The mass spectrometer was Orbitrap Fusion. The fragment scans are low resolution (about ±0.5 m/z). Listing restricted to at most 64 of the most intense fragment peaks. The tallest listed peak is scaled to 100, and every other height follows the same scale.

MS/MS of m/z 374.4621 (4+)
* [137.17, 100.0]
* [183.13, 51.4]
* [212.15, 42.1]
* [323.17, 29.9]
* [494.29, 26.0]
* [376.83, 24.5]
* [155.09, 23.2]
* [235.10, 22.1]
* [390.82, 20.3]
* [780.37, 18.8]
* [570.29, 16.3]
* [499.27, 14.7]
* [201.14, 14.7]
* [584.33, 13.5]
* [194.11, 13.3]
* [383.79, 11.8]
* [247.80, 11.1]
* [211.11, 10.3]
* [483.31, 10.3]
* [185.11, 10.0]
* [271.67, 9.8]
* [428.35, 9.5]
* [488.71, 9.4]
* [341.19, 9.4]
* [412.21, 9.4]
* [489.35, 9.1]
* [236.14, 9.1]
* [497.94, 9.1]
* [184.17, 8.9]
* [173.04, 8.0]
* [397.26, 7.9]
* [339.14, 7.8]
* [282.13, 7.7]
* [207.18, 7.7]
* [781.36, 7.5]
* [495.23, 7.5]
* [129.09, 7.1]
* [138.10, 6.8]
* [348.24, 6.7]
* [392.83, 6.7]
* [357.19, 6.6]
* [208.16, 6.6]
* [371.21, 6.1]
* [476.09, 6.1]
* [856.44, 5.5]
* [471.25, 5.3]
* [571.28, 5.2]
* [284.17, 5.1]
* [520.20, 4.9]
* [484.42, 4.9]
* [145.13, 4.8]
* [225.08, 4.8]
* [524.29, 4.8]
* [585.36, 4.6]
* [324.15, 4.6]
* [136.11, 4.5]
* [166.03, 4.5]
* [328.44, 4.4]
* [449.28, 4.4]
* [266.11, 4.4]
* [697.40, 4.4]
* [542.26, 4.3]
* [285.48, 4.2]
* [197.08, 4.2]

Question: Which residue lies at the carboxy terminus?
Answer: Residue: lysine (K).

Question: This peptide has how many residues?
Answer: It has 15 residues.

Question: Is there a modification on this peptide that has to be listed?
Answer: Yes, record a heavy SILAC label on K6 and a heavy SILAC label on K15.

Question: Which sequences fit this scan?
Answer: {"EVAGAK(+8)PHITAAEGK(+8)": "99%"}

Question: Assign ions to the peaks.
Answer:
- y1, 155.09
- y2, 212.15
- y3, 341.19
- y4, 412.21
- y5, 483.31
- y6, 584.33
- y7, 697.40
- y11²⁺, 570.29
- b4, 357.19
- b5, 428.35
- b11²⁺, 542.26
- y1-H2O, 137.17
- y2-H2O, 194.11
- y3-H2O, 323.17
- b2-H2O, 211.11
- b3-H2O, 282.13
- b4-H2O, 339.14
- b8-H2O²⁺, 390.82
- b10-H2O²⁺, 497.94
- a2, 201.14
- y6 M+1, 585.36